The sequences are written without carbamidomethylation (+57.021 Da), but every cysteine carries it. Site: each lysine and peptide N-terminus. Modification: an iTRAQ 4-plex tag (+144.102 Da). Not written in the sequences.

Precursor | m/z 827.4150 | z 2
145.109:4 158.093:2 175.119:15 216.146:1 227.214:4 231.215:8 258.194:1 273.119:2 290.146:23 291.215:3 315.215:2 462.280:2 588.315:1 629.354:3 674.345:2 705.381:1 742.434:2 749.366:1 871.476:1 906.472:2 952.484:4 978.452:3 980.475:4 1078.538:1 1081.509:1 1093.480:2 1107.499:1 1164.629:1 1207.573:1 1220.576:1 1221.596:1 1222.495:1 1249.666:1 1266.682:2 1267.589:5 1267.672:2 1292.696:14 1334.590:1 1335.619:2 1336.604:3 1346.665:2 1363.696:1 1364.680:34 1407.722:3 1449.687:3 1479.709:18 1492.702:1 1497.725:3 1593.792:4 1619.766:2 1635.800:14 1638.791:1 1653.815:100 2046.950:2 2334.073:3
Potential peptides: no reliable match
Measured neutral mass: 1652.815 Da

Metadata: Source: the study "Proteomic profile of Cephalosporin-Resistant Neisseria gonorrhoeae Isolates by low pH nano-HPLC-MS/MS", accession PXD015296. Taxonomy: Neisseria gonorrhoeae. Sample details: material: cells; medium: GC agar; time: 20 h growth; extract: whole-cell lysate, tryptic peptides; itraq channels: reference strain ATCC 49226 (114) and three cephalosporin-resistant clinical isolates (115, 116, 117). The protease used was trypsin. Acquisition instrument: Q Exactive.